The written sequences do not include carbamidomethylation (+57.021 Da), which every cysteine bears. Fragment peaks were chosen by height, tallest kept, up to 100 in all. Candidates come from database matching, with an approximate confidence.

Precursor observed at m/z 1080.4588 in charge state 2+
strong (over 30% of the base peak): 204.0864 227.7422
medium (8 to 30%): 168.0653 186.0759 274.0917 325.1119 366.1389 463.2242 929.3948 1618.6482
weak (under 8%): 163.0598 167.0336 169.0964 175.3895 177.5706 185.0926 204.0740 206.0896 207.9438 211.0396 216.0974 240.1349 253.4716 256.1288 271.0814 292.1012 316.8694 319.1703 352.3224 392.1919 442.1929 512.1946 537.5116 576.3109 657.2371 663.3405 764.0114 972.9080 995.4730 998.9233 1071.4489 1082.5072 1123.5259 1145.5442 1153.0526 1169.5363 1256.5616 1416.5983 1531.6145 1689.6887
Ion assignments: 929.3948 = y20^2, 1618.6482 = y17, 463.2242 = y5, 972.9080 = y21^2, 216.0974 = b2, 1416.5983 = y15, 1256.5616 = y14, 1082.5072 = y12, 995.4730 = y11, 1071.4489 = precursor-H2O^2, 1531.6145 = y16, 663.3405 = y7, 240.1349 = int. PAA, 256.1288 = int. SPA, 442.1929 = int. PAASD, 1169.5363 = y13, 576.3109 = y6, 1689.6887 = y18, 319.1703 = y3
Possible sequences:
#1 SQSPAASDCSSSSSSASLGSSGR (0.99)
Molecular formula: C80H134N28O40S
Calculated mass: 2158.9033 Da
Precursor mass error: -0.1 ppm
Intensity explained: 24%
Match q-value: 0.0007
Measured neutral mass: 2158.903 Da
Order taken from the database: S1-Q2, P4-A5, S13-A16, G19-S20, S21-R23

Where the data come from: Digestion enzyme: trypsin. Fragmentation used: HCD.